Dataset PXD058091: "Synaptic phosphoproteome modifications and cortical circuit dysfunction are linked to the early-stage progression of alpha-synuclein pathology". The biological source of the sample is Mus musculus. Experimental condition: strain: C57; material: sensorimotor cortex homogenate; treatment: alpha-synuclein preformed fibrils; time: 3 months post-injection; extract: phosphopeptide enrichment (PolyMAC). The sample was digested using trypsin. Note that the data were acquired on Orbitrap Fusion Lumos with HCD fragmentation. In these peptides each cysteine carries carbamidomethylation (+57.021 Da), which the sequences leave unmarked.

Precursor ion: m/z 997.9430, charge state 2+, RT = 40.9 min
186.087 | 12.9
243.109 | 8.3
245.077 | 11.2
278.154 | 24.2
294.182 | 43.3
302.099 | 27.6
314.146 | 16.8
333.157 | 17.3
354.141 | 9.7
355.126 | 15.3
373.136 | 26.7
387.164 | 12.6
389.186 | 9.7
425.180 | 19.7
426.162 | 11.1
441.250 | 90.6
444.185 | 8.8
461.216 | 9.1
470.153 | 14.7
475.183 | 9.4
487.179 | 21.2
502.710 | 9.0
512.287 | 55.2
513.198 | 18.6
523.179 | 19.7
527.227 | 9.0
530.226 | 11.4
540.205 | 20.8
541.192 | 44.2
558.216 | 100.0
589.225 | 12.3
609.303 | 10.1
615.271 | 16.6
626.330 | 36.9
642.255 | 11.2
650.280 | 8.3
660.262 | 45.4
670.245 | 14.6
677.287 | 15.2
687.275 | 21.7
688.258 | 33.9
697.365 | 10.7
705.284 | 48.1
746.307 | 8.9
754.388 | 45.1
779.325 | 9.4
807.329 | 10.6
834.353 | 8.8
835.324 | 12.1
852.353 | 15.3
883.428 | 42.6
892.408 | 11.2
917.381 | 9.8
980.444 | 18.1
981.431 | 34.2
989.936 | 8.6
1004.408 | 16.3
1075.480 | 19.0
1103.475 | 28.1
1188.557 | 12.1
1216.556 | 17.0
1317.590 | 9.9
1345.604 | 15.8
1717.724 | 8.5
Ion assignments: {"278.154": "y(2) +MK", "650.280": "y(5) +ENE", "779.325": "y(6) +E", "892.408": "y(7) +I", "387.164": "b(3) +N(deam)RD", "615.271": "b(5) +VE", "746.307": "b(6) +M", "917.381": "b(8) +GN", "1004.408": "b(9) +S", "502.710": "b(9)^2", "1103.475": "b(10) +V", "1216.556": "b(11) +I", "1345.604": "b(12) +E", "1717.724": "b(15) +ENE", "389.186": "y(3)-18", "1075.480": "a(10)"}
Proposed peptides:
- N(deam)RDVEMGNSVIEENEMK	high, 98%
Modifications: deamidation on N1 | Chemical formula: C79H131N23O33S2 | Theoretical neutral mass: 1993.8721 Da | Precursor mass error: -0.3 ppm | Cleavages seen: 9 of 16 | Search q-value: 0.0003 | From protein: Excitatory amino acid transporter 1 (Slc1a3, P56564) | Species: Mus musculus | Order not shown by the fragments: N1-D3, V4-E5, G7-N8, E13-E15, M16-K17